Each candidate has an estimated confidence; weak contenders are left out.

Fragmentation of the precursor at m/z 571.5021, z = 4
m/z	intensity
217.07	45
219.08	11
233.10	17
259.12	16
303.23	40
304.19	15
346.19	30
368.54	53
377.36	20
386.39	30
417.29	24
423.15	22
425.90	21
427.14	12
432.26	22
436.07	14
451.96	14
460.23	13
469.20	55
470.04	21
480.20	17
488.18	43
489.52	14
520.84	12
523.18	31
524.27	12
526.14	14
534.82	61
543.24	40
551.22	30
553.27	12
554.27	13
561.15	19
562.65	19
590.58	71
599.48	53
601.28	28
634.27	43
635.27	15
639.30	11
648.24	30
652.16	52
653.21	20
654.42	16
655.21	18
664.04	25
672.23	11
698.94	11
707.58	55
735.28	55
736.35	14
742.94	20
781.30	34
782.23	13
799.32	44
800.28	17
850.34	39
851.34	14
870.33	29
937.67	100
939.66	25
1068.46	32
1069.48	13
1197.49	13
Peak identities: 303.23 y2; 432.26 y3; 561.15 y4; 648.24 y5; 735.28 y6; 850.34 y7; 425.90 y7 2+; 469.20 y8 2+; 1068.46 y9; 1197.49 y10; 599.48 y10 2+; 664.04 y11 2+; 707.58 y12 2+; 742.94 y13 2+; 423.15 b4; 480.20 b5; 551.22 b6; 652.16 b7; 799.32 b8; 870.33 b9; 634.27 b7-H2O; 781.30 b8-H2O; 534.82 y9 2+ or b11-H2O 2+; 635.27 b7-H2O M+1; 653.21 b7 M+1; 736.35 y6 M+1; 782.23 b8-H2O M+1; 800.28 b8 M+1; 851.34 y7 M+1; 1069.48 y9 M+1
Leading candidate: DGIHGATFASEEMSDSSEEKR
Probability correct: 0.99
Other possibilities: n/a
PTMs: none
Elemental formula: C92H143N27O39S
Monoisotopic mass: 2281.9757 Da
Mass error: +1.6 ppm
Bonds covered: 16 of 20
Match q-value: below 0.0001
Source protein: Phosphoribosylformylglycinamidine synthase subunit PurL (purL, P12042)
Residues: 221-241
Organism: Bacillus subtilis
Order taken from the database: D1-H4, K20-R21

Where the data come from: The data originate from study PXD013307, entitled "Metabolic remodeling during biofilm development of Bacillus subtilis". Material from Bacillus subtilis subsp. subtilis NCIB 3610 = ATCC 6051 = DSM 10 was analysed. Proteins were cut into peptides with trypsin. Peptide fragmentation: HCD. Fragment masses are of low resolution, good to about 0.5 m/z.